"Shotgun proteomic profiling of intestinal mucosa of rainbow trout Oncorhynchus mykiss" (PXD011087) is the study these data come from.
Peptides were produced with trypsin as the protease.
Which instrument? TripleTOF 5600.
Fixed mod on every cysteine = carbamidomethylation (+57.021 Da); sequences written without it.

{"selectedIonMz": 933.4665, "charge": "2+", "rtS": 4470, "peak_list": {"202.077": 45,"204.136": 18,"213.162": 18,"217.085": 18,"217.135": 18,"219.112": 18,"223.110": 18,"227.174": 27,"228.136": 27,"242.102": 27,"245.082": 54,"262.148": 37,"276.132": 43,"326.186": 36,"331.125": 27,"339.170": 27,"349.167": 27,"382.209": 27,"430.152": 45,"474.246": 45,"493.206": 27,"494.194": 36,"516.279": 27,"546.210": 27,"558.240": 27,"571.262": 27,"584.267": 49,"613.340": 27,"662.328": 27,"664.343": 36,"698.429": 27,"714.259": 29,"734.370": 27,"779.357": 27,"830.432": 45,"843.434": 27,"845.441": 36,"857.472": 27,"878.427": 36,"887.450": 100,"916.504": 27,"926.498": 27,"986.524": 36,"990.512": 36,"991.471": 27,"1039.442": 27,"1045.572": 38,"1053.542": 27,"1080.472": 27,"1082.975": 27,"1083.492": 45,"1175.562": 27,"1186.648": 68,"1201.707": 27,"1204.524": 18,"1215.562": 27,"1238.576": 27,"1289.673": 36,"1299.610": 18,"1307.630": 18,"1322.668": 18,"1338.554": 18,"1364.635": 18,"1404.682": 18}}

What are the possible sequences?
#1 [Acetyl]-SSNYSVSLVGPAPWGFR (99%)

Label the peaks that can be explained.
217.085  b(2)
331.125  b(3)
494.194  b(4)
662.328  y(5)
830.432  y(7)
887.450  y(8)
986.524  y(9)
1186.648  y(11)

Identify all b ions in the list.
b2, b3 and b4.

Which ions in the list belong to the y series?
y5, y7, y8, y9 and y11.

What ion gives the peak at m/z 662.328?
The peak at m/z 662.328 belongs to y(5), i.e. the last 5 residues (PWGFR), charge 1+.